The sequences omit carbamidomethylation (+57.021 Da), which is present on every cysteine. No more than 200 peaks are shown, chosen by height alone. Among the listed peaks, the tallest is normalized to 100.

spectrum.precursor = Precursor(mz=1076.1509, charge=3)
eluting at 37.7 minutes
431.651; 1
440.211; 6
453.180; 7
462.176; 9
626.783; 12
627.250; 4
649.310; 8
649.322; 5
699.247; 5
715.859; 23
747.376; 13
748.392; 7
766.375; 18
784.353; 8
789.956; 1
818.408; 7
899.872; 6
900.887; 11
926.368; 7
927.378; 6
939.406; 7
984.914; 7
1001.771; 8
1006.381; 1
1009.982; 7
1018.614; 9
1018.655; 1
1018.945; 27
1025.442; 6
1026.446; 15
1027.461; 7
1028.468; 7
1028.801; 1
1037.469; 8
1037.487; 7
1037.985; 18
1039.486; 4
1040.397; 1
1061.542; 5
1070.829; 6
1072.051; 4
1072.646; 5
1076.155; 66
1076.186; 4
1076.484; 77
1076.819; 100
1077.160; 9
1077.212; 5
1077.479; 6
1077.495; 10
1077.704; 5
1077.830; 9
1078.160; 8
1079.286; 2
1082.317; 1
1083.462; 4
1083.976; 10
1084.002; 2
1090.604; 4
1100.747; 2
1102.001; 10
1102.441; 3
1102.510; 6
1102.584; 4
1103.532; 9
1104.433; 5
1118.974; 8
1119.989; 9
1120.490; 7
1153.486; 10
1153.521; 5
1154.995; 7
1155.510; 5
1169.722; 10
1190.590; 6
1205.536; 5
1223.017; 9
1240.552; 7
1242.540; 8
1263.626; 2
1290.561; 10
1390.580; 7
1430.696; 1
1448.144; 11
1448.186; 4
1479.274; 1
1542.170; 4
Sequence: no confident match

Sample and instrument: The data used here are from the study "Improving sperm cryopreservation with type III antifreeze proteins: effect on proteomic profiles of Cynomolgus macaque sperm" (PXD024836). Sample conditions: organism: Macaca fascicularis; material: sperm. Proteins were proteolysed with trypsin. The instrument in this experiment was timsTOF Pro.